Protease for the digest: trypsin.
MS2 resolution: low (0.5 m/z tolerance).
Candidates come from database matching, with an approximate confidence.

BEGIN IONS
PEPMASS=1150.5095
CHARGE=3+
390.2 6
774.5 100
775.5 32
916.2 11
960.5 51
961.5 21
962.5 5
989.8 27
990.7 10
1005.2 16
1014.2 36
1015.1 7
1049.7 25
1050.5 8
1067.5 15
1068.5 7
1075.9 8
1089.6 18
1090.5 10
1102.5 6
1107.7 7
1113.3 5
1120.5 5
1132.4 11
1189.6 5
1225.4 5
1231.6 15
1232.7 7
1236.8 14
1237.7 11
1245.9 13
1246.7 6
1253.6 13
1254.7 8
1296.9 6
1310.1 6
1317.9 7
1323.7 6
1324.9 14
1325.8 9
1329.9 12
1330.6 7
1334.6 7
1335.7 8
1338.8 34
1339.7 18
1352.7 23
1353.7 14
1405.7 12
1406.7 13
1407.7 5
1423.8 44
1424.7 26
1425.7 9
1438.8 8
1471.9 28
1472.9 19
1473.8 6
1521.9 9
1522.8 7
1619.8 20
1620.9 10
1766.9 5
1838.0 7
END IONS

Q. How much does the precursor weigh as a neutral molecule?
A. Result 3448.507 Da; calc: (m/z − 1.00728) × 3.

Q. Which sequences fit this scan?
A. LGGSQLMEDGNSYAPVFASSDSFEWPTWQSR (confident, 99%)

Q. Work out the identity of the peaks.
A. 390.2 y3 | 774.5 y6 | 775.5 y6 iso1 | 916.2 y15²⁺ | 960.5 y7 | 961.5 y7 iso1 | 1005.2 y17-H2O²⁺ | 1014.2 y17²⁺ | 1049.7 y18²⁺ | 1089.6 y8 | 1090.5 y8 iso1 | 1102.5 b11 | 1107.7 b22²⁺ | 1189.6 b12 | 1231.6 y21²⁺ | 1236.8 y9 | 1237.7 y9 iso1 | 1245.9 b24²⁺ | 1317.9 y23²⁺ | 1323.7 y10 | 1329.9 b25-H2O²⁺ | 1334.6 b13-H2O | 1335.7 b13-NH3 | 1338.8 b25²⁺ | 1352.7 b13 | 1353.7 b13 iso1 | 1405.7 b14-H2O | 1406.7 b14-NH3 | 1407.7 b14-NH3 iso1 | 1423.8 b14 | 1424.7 b14 iso1 | 1438.8 y11 | 1521.9 b28-H2O²⁺ | 1619.8 b16 | 1620.9 b16 iso1 | 1766.9 b17 | 1838.0 b18